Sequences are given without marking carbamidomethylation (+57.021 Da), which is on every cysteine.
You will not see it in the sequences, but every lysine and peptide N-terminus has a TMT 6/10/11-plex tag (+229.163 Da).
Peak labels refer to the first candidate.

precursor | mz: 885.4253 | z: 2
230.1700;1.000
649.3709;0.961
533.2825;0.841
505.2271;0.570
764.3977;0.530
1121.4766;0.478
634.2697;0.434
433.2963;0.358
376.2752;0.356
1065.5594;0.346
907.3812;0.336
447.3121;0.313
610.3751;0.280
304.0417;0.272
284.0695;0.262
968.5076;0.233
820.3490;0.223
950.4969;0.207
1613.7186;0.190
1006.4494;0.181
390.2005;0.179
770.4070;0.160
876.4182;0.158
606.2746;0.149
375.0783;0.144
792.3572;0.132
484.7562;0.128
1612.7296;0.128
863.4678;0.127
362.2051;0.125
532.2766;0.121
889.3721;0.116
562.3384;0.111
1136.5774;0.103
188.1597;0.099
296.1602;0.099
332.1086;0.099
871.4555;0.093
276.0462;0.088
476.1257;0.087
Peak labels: 376.28: y1, 433.30: y2, 562.34: y3, 649.37: y4, 764.40: y5, 863.47: y6, 950.50: y7, 1136.58: y8, 390.20: b1, 505.23: b2, 634.27: b3, 820.35: b4, 907.38: b5, 1006.45: b6, 1121.48: b7, 889.37: b5-H2O, 362.21: a1, 606.27: a3, 792.36: a4, 876.42: prec-H2O(2+), 332.11: internal N[Deamidated]SE, 230.17: whole tag
Proposed peptide: CDEWSVN[Deamidated]SEGK, near certain, 99%
Mods: deamidation on N7
Molecular formula: C69[13C]8H118N16[15N]2O27S
Mass error: +1.0 ppm
Intensity explained: 64%
Cleavages seen: 10 of 10
Measured neutral mass: 1768.836 Da

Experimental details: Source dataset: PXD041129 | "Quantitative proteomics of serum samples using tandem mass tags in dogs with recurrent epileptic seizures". organism=Canis lupus. The sample: material: serum. For digestion, trypsin was used. The mass spectrometer was Q Exactive.